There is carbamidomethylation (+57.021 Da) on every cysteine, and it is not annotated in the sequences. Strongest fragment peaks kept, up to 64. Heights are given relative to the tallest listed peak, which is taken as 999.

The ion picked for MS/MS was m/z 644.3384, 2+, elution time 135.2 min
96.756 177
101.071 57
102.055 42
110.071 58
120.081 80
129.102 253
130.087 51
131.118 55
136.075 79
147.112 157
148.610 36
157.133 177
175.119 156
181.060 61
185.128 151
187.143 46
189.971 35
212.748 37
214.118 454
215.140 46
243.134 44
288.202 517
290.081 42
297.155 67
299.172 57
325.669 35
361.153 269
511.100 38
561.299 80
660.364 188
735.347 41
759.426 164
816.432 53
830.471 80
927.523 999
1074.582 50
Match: VNM(ox)PAVVSADLR
Match probability: 0.99
Next best: none found
Modifications: oxidation on M3 | Elemental formula: C54H94N16O18S | Error: -2.3 ppm | From protein: Electron transfer flavoprotein subunit beta (TRIADDRAFT_37485, B3RU85) | Order not shown by the fragments: V1-N2, S8-D10
Fragment assignments:
ion	m/z
y(9)	927.52
y(2)	288.20
b(2)	214.12
b(3)	361.15
y(6)	660.36
y(7)	759.43
y(1)	175.12
y(5)	561.30
y(8)	830.47
b(3)-CH4SO	297.16

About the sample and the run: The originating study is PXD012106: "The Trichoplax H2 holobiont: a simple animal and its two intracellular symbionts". Origin (species): Trichoplax sp. H2. The protease here was trypsin. The mass spectrometer used was Q Exactive, with HCD as the fragmentation method.